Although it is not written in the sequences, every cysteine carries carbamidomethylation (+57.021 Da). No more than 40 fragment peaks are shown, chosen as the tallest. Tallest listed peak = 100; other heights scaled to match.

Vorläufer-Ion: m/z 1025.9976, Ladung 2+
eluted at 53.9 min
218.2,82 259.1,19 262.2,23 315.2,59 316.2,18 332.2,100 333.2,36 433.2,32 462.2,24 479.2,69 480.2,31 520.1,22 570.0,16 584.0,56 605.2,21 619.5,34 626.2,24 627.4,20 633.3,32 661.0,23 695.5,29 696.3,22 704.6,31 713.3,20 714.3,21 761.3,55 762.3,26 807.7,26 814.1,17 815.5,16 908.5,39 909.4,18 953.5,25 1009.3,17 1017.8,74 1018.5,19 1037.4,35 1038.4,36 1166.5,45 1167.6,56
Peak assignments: 332.2 is y3, 218.2 is y2, 479.2 is y4, 315.2 is y3-17, 584.0 is b10^2, 761.3 is b7, 1166.5 is b10, 908.5 is b8, 1037.4 is b9, 619.5 is b11^2, 633.3 is b5, 433.2 is b3, 762.3 is b7+i, 626.2 is y5, 462.2 is y4-17, 713.3 is y6, 909.4 is b8+i
Sequences that fit:
1. RFESIGAFEEATSFFNAK, 0.99
PTMs: none; Chemical formula: C94H135N23O29; Theoretical neutral mass: 2049.9796 Da; Precursor mass error: +0.5 ppm; Backbone bonds with an ion: 12 of 17; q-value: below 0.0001; From protein: Regulatory protein RapK (rapK, O34930); Location: 340-357; Species: Bacillus subtilis; Neutral mass: 2049.981 Da; Order not shown by the fragments: R1-E3, S4-I5, G6-A7, A17-K18

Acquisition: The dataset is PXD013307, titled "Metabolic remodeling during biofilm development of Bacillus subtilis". Sample: Bacillus subtilis subsp. subtilis NCIB 3610 = ATCC 6051 = DSM 10. Sample details: strain: NCIB 3610; material: pellicle biofilm cells; time: 32 h. The proteins had been digested by trypsin. The technique used to fragment the peptides was HCD. Low-resolution MS/MS; allow 0.5 m/z on fragment masses.